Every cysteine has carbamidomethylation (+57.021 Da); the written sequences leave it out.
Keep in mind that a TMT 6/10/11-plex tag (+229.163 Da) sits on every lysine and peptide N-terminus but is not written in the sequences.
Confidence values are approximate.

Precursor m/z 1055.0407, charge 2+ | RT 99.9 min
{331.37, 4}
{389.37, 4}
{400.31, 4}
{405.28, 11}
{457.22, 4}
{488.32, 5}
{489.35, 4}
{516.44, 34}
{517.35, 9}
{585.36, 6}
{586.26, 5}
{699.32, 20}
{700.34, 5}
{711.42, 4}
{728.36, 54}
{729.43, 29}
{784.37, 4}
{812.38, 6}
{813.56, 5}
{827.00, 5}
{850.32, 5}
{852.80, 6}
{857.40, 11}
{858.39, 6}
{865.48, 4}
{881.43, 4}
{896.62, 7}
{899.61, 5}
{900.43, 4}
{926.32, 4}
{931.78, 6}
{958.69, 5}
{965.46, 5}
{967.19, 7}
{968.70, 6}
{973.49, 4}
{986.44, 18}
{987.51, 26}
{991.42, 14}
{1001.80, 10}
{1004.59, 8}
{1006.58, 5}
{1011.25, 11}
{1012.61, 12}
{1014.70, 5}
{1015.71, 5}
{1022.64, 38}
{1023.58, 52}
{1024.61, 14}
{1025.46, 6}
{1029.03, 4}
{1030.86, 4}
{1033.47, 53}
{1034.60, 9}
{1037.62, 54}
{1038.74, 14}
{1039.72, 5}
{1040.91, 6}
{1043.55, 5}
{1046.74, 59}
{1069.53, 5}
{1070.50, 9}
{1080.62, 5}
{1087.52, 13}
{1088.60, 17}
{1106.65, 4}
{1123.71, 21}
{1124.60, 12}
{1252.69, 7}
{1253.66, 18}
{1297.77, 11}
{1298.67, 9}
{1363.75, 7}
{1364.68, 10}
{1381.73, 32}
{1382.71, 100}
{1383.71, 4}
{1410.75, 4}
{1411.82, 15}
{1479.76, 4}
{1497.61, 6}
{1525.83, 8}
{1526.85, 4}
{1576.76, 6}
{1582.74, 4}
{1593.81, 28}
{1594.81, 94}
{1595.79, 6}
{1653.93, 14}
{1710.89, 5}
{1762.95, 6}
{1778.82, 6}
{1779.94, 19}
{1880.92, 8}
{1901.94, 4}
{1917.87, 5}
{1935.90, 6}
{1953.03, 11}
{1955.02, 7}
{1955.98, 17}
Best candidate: TGQPDEETPLLNGAGPGAR - 0.99
Modified residues: only the fixed ones
Formula: C86[13C]4H146N25[15N]O32
Intensity explained: 41%
Backbone bonds with an ion: 10 of 18
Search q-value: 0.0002
Protein: H(+)/Cl(-) exchange transporter 7 (Clcn7, O70496)
Location: 27-45
Protein's organism: Mus musculus
Order not fixed by the main ion series: G2-Q3, P4-D5, P9-L10, N12-A14, P16-R19
Fragment assignments:
m/z 400.31: y4
m/z 457.22: y5
m/z 699.32: y8
m/z 812.38: y9
m/z 1022.64: y11
m/z 1123.71: y12
m/z 1252.69: y13
m/z 1381.73: y14
m/z 1593.81: y16
m/z 1778.82: y18
m/z 331.37: b1
m/z 516.44: b3
m/z 728.36: b5
m/z 857.40: b6
m/z 986.44: b7
m/z 1087.52: b8
m/z 1297.77: b10
m/z 1410.75: b11
m/z 1004.59: y11-H2O
m/z 1106.65: y12-NH3
m/z 1363.75: y14-H2O
m/z 1364.68: y14-NH3
m/z 1479.76: y15-NH3
m/z 1576.76: y16-NH3
m/z 711.42: b5-NH3
m/z 1069.53: b8-H2O
m/z 1070.50: b8-NH3
m/z 1917.87: b18-NH3
m/z 488.32: a3
m/z 1382.71: a11
m/z 517.35: b3 isotope
m/z 729.43: b5 isotope
m/z 858.39: b6 isotope
m/z 1124.60: y12 isotope
m/z 1298.67: b10 isotope

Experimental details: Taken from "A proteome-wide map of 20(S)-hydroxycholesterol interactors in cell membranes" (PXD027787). Taxon: Mus musculus. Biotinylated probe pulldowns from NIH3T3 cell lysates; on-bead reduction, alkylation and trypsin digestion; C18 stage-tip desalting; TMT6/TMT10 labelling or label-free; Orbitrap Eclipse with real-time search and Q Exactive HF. Conditions of this sample: strain: NIH3T3; material: cell lysate; extract: biotinylated 20(S)-hydroxycholesterol probe pulldown; method: TMT6plex labelling, real-time search. Enzyme used for proteolysis: trypsin. Fragmentation used: CID. Fragment m/z values are accurate only to about 0.5.